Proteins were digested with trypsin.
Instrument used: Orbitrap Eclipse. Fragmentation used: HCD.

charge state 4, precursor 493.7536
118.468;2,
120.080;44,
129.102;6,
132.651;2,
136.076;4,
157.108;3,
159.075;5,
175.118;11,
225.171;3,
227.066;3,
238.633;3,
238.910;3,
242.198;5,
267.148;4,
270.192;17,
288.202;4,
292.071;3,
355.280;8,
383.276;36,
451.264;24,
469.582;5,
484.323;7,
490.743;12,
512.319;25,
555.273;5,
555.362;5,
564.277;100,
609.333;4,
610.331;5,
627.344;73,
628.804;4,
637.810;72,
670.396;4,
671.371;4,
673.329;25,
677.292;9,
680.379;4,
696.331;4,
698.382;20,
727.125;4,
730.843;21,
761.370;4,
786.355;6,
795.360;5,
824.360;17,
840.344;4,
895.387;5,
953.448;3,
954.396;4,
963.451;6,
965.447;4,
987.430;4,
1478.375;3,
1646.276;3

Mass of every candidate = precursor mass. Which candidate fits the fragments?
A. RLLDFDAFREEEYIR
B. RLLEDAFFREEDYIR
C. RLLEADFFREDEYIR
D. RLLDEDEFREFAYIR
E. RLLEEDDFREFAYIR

RLLEDAFFREEDYIR, candidate B.

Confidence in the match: very strong, 99%
Assigned peaks: 120.080: imm F; 136.076: imm Y; 157.108: y1-H2O; 175.118: y1; 242.198: a2; 270.192: b2; 288.202: y2; 355.280: a3; 383.276: b3; 451.264: y3; 484.323: a4; 490.743: y7++; 512.319: b4; 555.273: y8-H2O++; 564.277: y8++; 609.333: b5-H2O; 627.344: b5; 628.804: y9-H2O++; 637.810: y9++; 673.329: y10++; 698.382: b6; 730.843: y11++; 761.370: b12++; 786.355: y12-H2O++; 795.360: y12++; 963.451: y7-NH3